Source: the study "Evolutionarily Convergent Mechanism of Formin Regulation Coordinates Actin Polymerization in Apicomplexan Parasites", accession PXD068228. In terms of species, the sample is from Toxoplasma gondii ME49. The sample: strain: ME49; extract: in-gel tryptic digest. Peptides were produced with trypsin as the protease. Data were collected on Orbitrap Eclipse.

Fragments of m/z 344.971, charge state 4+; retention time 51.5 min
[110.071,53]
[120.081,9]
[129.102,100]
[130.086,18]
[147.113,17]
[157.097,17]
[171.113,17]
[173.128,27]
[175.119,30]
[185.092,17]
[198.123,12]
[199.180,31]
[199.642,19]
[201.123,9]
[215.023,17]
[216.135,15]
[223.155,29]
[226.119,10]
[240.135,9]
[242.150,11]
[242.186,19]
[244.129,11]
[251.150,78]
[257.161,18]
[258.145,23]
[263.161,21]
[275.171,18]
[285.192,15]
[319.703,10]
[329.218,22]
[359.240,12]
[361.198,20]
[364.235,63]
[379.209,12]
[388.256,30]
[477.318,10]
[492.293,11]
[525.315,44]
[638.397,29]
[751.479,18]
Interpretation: LKSPSLLLHLQK (almost certain)
PTMs: none
Theoretical neutral mass: 1375.8551 Da
Cleavages seen: 8 of 11
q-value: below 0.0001
From protein: Spindle assembly abnormal protein 6 N-terminal domain-containing protein (TGME49_301420, A0A125YIU0)
Residues: 215-226
Neutral mass: 1375.855 Da
Order not shown by the fragments: L1-K2, P4-L6
Matched peaks: 147.11 -> y1, 275.17 -> y2, 388.26 -> y3, 525.32 -> y4, 263.16 -> y4^2, 638.40 -> y5, 319.70 -> y5^2, 751.48 -> y6, 242.19 -> b2, 329.22 -> b3, 129.10 -> y1-H2O, 130.09 -> y1-NH3, 257.16 -> y2-H2O, 258.15 -> y2-NH3, 364.24 -> int LLH, 379.21 -> int HLQ, 477.32 -> int LLLH, 492.29 -> int LHLQ, 110.07 -> imm(H)